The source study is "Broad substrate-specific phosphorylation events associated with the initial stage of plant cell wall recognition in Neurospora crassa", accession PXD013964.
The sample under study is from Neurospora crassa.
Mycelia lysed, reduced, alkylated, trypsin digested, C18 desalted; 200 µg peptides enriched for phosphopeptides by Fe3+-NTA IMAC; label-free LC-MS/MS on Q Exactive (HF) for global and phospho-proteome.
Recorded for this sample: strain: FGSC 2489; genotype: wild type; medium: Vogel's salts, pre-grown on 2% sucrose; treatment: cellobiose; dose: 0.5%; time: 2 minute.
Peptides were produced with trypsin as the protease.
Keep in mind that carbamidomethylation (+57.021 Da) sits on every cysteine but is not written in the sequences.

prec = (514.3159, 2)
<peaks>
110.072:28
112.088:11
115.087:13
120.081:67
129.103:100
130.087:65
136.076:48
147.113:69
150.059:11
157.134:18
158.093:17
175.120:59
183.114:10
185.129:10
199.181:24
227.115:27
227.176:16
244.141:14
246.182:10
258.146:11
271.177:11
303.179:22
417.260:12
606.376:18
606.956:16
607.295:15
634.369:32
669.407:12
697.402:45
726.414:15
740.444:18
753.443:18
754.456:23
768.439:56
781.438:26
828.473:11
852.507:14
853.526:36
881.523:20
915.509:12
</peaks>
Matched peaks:
y(1) 147.113
b(2) 185.129
b(6) 697.402
b(7) 768.439
b(8) 881.523
y(1)-H2O 129.103
y(1)-NH3 130.087
a(2) 157.134
a(3) 271.177
a(6) 669.407
a(7) 740.444
a(8) 853.526
imm(R-NH3) 112.088
First choice: LANRIEALK (near certain, 98%)
Modified residues: none | Formula: C45H82N14O13 | Precursor error: -1.3 ppm | Share of listed intensity explained: 45% | Bond coverage: 4 of 8 | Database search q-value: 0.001 | From protein: calcium/calmodulin-dependent protein kinase (camk-1, V5IQT6) | Precursor neutral mass: 1026.617 Da | Order taken from the database: L1-A2, N3-E6